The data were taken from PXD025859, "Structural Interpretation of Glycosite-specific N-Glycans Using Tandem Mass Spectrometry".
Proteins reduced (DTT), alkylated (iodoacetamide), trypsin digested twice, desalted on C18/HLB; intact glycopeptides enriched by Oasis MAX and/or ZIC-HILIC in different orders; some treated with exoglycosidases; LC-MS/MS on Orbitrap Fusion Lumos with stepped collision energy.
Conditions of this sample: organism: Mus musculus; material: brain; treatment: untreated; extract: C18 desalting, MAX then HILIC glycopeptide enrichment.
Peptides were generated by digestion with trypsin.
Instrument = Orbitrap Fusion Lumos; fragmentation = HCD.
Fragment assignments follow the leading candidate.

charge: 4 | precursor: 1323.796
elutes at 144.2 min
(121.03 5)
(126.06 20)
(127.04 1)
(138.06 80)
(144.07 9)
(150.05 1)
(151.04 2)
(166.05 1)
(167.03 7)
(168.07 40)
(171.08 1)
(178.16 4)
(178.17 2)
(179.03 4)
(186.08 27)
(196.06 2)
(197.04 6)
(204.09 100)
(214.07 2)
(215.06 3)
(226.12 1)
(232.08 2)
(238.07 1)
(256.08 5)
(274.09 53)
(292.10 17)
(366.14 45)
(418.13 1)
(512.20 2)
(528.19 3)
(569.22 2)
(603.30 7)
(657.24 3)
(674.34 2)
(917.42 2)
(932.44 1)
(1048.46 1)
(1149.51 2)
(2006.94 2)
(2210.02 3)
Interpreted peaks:
ion	m/z
y5	603.30
y6	674.34
y8	917.42
y9	1048.46
y10	1149.51
oxonium HexNAc fragment	138.06
oxonium HexNAc fragment	144.07
oxonium HexNAc-2H2O	168.07
oxonium HexNAc-H2O	186.08
oxonium HexNAc	204.09
oxonium NeuAc-H2O	274.09
oxonium NeuAc	292.10
oxonium HexHexNAc	366.14
oxonium HexHexNAcFuc	512.20
oxonium Hex2HexNAc	528.19
oxonium HexHexNAcNeuAc	657.24
Y0	2006.94
Y1	2210.02
Peptide matches:
1. AVISMLNETMNEAPEETK carrying about 3285 Da of N-glycan of unsettled composition 90%